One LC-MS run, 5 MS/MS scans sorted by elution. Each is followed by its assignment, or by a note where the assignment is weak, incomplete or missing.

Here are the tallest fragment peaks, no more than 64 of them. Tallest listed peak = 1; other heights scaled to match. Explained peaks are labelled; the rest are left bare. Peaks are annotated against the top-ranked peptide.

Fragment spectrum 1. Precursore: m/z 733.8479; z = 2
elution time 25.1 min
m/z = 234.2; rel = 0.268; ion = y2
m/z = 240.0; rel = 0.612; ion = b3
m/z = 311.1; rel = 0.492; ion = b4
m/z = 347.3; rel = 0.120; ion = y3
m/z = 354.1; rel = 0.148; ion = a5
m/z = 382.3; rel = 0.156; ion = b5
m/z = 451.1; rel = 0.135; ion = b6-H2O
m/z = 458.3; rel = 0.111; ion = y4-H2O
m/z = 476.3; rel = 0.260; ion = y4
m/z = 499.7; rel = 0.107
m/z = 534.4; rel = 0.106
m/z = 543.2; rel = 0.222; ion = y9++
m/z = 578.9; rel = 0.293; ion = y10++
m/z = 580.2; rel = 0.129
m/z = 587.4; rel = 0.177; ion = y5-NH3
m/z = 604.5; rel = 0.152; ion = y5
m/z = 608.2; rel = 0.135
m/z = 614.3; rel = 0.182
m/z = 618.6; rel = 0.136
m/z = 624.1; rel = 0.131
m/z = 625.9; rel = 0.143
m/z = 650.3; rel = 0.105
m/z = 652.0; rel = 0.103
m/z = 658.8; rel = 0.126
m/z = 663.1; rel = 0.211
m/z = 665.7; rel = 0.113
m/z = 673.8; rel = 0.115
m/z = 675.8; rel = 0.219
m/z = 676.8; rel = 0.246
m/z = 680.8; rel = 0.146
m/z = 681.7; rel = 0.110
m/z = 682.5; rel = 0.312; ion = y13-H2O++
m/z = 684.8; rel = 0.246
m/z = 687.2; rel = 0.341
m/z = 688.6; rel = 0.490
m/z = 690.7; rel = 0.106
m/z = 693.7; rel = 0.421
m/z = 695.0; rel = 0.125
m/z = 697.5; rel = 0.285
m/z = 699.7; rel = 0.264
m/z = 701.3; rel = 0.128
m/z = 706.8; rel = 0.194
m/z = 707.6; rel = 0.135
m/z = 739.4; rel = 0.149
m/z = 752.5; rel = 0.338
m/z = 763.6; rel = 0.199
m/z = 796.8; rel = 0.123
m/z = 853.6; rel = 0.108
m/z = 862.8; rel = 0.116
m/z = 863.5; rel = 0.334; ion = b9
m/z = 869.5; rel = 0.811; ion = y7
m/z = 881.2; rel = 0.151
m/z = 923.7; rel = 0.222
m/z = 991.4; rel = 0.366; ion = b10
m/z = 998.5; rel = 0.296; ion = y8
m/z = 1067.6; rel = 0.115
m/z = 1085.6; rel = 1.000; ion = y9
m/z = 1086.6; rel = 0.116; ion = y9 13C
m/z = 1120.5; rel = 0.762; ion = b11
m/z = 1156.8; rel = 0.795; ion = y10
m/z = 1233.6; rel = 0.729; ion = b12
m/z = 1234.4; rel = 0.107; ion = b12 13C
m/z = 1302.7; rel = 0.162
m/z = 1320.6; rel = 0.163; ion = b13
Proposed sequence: [Formyl]-GPGAASEHQQEISK - 90%
Molecular formula: C60H95N19O24 | Precursor error: +1.0 ppm | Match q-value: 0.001 | Protein match: Serine/threonine-protein kinase MRCK beta (Cdc42bpb, Q7TT50) | Taxon: Mus musculus | Precursor neutral mass: 1465.681 Da

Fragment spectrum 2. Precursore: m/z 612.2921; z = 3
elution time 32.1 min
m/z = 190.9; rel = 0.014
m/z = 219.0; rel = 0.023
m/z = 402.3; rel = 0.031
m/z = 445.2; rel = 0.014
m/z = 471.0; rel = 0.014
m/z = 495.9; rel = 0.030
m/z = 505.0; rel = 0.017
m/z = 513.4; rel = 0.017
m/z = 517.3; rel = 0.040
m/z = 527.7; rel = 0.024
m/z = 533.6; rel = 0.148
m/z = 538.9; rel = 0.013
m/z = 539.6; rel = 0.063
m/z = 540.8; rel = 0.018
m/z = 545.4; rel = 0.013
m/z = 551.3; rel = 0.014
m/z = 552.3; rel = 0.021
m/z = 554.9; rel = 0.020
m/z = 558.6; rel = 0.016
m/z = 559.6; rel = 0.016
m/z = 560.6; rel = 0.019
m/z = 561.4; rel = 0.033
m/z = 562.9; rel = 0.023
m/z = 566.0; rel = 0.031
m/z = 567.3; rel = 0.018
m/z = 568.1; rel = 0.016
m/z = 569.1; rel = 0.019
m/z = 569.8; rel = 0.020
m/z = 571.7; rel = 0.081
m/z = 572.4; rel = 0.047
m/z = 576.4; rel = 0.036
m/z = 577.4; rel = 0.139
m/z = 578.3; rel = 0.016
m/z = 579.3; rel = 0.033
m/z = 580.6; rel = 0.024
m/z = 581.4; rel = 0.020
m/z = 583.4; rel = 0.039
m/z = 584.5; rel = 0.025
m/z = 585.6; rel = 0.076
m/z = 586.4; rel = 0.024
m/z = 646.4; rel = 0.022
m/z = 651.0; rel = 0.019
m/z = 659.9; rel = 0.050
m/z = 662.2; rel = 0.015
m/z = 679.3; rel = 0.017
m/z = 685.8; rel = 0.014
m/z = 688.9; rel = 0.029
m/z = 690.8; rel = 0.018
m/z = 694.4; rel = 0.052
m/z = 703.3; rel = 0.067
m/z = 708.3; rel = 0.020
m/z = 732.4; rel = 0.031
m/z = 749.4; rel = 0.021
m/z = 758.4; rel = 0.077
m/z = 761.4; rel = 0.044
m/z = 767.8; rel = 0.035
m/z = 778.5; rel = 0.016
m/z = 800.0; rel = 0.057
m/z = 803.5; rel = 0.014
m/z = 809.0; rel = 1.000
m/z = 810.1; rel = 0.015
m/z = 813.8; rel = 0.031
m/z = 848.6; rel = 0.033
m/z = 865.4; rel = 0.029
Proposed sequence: no confident match
Precursor neutral mass: 1833.854 Da

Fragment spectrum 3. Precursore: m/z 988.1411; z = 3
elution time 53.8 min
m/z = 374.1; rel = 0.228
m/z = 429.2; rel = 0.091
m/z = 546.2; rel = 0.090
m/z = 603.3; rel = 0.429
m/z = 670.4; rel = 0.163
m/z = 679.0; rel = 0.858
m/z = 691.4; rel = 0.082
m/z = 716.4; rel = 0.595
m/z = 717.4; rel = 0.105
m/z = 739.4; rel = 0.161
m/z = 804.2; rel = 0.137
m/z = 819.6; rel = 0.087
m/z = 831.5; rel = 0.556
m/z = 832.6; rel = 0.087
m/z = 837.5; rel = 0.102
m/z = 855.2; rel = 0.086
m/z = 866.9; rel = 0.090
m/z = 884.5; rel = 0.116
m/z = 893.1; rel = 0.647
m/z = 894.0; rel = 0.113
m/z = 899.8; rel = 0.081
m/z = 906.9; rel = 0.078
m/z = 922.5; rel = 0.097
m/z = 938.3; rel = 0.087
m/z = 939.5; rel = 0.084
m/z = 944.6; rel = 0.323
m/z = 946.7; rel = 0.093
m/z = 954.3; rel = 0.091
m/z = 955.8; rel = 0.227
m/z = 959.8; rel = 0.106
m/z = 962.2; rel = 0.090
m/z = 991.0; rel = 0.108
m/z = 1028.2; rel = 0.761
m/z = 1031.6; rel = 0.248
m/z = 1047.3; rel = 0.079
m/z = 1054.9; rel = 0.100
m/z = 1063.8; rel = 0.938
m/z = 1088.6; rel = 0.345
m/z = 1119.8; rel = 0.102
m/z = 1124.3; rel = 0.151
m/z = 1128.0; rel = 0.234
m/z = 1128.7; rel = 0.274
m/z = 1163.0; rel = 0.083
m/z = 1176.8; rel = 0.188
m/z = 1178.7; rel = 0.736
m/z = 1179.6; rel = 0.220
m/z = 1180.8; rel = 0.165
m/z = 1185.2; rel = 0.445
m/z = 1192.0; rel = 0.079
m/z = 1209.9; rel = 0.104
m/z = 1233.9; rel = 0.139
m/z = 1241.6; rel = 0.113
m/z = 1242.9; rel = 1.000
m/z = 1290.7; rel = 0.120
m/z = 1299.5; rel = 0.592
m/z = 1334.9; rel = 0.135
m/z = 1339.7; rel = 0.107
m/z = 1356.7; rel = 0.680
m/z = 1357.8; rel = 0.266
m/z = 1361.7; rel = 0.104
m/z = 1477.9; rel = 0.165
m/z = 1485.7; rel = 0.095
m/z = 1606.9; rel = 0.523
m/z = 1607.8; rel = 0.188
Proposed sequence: no peptide assigned
Precursor neutral mass: 2961.401 Da

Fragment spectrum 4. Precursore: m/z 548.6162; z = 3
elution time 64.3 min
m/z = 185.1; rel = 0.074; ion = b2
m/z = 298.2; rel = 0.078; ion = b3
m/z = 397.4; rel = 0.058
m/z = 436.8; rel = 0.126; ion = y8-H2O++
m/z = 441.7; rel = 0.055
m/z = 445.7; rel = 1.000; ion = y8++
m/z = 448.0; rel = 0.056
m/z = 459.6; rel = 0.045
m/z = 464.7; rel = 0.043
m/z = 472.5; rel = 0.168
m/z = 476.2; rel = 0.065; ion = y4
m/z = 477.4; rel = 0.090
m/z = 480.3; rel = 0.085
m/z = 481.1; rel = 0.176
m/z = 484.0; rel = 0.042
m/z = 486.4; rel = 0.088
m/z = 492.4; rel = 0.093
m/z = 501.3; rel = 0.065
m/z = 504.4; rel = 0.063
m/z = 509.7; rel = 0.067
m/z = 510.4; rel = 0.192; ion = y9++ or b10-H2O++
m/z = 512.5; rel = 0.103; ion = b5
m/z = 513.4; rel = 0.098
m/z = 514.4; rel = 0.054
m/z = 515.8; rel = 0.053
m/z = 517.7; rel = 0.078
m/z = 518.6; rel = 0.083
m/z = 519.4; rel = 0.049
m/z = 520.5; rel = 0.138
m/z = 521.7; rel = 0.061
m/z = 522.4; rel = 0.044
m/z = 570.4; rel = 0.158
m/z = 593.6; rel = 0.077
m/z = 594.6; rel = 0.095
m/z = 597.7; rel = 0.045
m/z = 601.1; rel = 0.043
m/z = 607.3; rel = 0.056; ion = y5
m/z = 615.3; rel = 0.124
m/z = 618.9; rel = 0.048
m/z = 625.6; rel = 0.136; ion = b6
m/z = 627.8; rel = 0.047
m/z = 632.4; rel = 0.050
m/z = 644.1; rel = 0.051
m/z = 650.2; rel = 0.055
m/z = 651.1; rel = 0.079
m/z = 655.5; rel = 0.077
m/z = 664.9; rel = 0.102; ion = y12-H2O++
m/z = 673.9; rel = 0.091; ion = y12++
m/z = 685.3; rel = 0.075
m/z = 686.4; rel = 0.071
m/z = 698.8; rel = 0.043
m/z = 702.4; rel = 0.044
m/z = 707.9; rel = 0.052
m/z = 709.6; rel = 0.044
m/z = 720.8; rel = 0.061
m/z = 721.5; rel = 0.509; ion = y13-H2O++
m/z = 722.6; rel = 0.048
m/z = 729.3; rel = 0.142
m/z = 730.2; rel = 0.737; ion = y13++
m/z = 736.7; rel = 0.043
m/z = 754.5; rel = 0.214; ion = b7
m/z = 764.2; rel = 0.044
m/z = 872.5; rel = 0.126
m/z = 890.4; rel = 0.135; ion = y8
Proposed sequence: AILVDLEPGT[Formyl]MDSVR - 65%; or AILVDLEPGTMDS[Formyl]VR - 20%
Precursor neutral mass: 1642.827 Da

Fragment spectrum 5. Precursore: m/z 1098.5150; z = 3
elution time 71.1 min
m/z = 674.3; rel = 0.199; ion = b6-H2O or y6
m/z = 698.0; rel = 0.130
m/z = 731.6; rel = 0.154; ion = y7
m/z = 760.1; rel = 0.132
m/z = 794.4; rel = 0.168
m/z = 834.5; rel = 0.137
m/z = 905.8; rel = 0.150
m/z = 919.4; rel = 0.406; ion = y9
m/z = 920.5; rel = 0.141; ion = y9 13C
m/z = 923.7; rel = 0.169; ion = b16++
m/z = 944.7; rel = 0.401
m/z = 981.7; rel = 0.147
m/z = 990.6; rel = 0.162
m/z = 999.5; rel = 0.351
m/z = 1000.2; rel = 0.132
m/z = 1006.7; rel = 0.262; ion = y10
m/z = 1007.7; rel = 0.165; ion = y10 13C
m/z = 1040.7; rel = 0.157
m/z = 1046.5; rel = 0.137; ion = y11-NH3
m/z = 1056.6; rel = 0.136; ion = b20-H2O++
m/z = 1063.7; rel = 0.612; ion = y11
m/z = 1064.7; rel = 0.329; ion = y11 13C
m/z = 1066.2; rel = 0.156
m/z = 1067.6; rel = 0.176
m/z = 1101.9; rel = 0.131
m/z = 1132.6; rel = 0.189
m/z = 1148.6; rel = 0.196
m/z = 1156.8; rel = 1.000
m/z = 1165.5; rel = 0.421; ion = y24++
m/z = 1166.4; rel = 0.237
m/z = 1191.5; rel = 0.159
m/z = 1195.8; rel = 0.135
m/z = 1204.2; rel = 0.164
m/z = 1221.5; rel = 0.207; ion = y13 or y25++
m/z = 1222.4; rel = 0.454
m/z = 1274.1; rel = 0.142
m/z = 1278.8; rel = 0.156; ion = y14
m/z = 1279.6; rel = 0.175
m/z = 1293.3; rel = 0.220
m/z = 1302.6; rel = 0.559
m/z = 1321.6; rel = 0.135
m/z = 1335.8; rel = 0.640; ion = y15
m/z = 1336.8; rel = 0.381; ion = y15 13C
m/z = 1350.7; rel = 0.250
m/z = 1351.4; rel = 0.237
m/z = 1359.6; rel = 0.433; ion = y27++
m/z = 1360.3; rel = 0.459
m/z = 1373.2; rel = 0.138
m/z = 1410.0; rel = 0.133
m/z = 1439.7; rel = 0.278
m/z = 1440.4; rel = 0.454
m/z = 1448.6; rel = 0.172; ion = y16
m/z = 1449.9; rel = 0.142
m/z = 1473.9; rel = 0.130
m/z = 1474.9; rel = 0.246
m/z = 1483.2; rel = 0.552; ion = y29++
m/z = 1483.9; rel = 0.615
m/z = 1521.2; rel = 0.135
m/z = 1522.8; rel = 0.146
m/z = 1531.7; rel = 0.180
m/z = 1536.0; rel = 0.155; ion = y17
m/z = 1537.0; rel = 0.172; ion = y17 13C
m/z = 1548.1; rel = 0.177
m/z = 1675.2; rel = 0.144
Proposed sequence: EAESC[Carbamidomethyl]DC[Carbamidomethyl]LQGFQLT[Dehydrated]HSLGGGTGSGMGTLLISK - 20%; or EAESC[Carbamidomethyl]DC[Carbamidomethyl]LQGFQLTHS[Dehydrated]LGGGTGSGMGTLLISK - 10%
Precursor neutral mass: 3292.523 Da

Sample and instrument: Species in the dataset: Mus musculus and Rattus norvegicus. Conditions of this sample: material: brain membrane fraction; treatment: affinity purification with anti-XKR6; method: Orbitrap Elite, CID top10. Enzyme: trypsin. Precursor fragmentation: CID. Fragment tolerance: 0.5 m/z.